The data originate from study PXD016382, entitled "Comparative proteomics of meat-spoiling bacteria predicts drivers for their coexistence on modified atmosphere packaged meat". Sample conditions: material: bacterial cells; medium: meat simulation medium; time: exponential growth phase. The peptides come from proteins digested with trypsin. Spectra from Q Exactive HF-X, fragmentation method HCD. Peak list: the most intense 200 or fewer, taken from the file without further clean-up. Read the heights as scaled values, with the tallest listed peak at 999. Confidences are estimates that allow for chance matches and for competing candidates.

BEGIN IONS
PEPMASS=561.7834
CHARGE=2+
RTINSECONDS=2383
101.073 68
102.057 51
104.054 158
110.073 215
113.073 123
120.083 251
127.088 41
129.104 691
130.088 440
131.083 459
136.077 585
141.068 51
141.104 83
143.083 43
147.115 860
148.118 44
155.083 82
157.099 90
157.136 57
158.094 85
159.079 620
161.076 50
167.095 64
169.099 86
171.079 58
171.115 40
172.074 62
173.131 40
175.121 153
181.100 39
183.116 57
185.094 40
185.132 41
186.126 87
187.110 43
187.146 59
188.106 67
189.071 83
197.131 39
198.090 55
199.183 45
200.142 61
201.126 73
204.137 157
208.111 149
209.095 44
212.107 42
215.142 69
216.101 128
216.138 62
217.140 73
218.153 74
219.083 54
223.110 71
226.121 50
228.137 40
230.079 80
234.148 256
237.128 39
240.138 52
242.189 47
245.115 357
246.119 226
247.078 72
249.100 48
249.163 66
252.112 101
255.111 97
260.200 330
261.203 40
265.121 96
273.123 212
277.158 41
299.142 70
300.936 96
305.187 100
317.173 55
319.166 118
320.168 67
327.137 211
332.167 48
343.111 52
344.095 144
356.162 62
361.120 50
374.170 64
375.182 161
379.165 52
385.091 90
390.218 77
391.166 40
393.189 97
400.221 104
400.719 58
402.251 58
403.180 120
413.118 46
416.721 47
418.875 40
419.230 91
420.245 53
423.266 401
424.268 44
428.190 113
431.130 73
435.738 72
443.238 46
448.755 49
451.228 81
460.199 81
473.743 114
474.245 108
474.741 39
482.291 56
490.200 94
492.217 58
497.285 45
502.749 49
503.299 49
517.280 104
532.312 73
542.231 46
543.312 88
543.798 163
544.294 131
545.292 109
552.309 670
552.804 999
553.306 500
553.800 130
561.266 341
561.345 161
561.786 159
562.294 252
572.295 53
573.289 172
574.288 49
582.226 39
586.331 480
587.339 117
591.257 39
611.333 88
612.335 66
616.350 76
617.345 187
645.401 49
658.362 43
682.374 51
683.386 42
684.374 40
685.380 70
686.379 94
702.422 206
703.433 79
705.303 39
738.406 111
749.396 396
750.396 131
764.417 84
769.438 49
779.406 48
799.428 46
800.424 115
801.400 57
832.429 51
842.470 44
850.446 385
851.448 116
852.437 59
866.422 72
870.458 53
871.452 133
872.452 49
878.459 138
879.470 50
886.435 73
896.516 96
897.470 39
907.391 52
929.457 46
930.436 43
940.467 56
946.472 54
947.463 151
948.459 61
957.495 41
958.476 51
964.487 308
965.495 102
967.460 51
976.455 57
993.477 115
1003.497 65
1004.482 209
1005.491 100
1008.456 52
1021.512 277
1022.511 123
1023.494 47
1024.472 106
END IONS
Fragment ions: [(147.115, "y(1) +K"), (260.200, "y(2) +L"), (423.266, "y(3) +Y"), (586.331, "y(4) +Y"), (749.396, "y(5) +Y"), (850.446, "y(6) +T"), (964.487, "y(7) +N"), (1021.512, "y(8) +G"), (159.079, "b(2) +TG"), (273.123, "b(3) +N"), (374.170, "b(4) +T"), (976.455, "b(8)"), (129.104, "y(1)-H2O"), (130.088, "y(1)-NH3"), (242.189, "y(2)-H2O"), (832.429, "y(6)-H2O"), (416.721, "y(6)-H2O++"), (946.472, "y(7)-H2O"), (947.463, "y(7)-NH3"), (473.743, "y(7)-H2O++"), (1003.497, "y(8)-H2O"), (1004.482, "y(8)-NH3"), (502.749, "y(8)-NH3++"), (141.068, "b(2)-H2O"), (255.111, "b(3)-H2O"), (356.162, "b(4)-H2O"), (131.083, "a(2)"), (948.459, "a(8)"), (561.786, "precursor++"), (379.165, "internal NTY"), (428.190, "internal TYY"), (542.231, "internal NTYY"), (136.077, "Y immonium"), (148.118, "y(1) 13C"), (261.203, "y(2) 13C"), (424.268, "y(3) 13C"), (474.245, "y(7)-H2O++ 13C"), (587.339, "y(4) 13C"), (750.396, "y(5) 13C"), (851.448, "y(6) 13C"), (965.495, "y(7) 13C"), (1005.491, "y(8)-NH3 13C"), (1022.511, "y(8) 13C")]
Assignment: TGNTYYYLK (prob. 0.99)
Matched intensity: 37%
Backbone bonds with an ion: 8 of 8
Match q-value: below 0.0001
Residues the ladder does not order: none
Looks chimeric with: MDNFNINTR, charge 2, m/z 562.77; its peaks: y(1) 175.121, b(2) 247.078, b(3) 361.120, y(4) 503.299, y(5) 617.345, y(6) 764.417, y(7) 878.459